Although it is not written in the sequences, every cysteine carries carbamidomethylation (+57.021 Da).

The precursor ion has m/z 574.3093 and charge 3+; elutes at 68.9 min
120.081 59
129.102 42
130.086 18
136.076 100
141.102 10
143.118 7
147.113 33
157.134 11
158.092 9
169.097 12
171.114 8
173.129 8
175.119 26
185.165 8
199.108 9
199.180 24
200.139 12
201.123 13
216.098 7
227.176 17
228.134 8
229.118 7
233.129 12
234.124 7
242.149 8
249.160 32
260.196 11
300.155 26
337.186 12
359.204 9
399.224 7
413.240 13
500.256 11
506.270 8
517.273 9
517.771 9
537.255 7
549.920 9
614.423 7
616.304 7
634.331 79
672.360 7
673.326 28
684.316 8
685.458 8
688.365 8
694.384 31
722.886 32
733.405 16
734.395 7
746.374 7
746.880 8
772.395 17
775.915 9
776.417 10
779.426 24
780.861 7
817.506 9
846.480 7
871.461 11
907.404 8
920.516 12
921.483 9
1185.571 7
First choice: YLDRTEEEALQLIK
Posterior probability: 0.99
Alternatives: n/a
Mods: none
Elemental formula: C76H125N19O26
Calculated monoisotopic mass: 1719.9043 Da
Matched intensity: 30%
Protein: Hcy-binding domain-containing protein (A0A7M7G745)
Organism: Nasonia vitripennis
Observed mass: 1719.906 Da
Order not shown by the fragments: D3-E8, L10-L12
Interpreted peaks: 136.08 imm Y, 129.10 y1-H2O, 147.11 y1, 722.89 y12²⁺, 249.16 a2, 779.43 y13²⁺, 130.09 y1-NH3, 260.20 y2, 685.46 y6, 614.42 y5

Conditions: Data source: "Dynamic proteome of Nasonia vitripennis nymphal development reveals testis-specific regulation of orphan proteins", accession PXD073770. The sample derives from Nasonia vitripennis. The digesting enzyme was trypsin. Spectra were acquired on Q Exactive HF.